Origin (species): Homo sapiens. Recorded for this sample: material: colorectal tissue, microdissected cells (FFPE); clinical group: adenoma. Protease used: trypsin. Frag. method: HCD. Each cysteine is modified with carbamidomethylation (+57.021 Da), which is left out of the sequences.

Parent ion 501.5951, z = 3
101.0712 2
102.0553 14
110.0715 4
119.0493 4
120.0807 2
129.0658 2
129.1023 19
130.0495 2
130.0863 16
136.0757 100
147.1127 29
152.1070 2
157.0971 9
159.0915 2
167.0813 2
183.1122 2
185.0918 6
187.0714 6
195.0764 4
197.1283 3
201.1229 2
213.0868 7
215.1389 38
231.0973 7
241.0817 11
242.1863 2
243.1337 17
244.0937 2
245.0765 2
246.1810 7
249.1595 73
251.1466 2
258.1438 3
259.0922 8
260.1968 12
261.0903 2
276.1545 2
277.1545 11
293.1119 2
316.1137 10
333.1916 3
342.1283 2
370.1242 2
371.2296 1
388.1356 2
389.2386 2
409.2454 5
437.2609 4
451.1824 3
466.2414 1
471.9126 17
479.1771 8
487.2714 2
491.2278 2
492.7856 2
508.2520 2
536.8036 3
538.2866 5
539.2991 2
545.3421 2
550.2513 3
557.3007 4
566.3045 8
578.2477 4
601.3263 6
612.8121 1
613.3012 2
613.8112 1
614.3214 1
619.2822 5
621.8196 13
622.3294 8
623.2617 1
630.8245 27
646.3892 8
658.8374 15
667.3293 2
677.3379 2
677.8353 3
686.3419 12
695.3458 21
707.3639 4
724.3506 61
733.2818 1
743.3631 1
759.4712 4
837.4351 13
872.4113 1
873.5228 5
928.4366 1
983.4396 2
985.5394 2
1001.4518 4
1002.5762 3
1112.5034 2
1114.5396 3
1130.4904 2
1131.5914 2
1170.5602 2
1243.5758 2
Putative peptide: LEEEENLTRELK
Certainty: 99%
Other contenders: none
Modified residues: none; Calculated mass: 1501.7624 Da; Precursor error: +0.7 ppm; Intensity explained: 35%; Species: Homo sapiens; Residues the ladder does not order: none
Assignments: 215.1389 (a2), 147.1127 (y1), 630.8245 (y10^2), 695.3458 (y11^2), 129.1023 (y1-18), 243.1337 (b2), 130.0863 (y1-17), 102.0553 (imm. E), 621.8196 (y10-18^2), 686.3419 (y11-18^2), 260.1968 (y2), 566.3045 (y9^2), 646.3892 (y5), 873.5228 (y7), 759.4712 (y6), 557.3007 (y9-18^2), 437.2609 (y7^2), 1114.5396 (b9), 389.2386 (y3), 545.3421 (y4), 242.1863 (y2-18), 370.1242 (int(EEE-18)), 1243.5758 (b10), 985.5394 (y8-17), 388.1356 (int(EEE)), 1131.5914 (y9), 371.2296 (y3-18)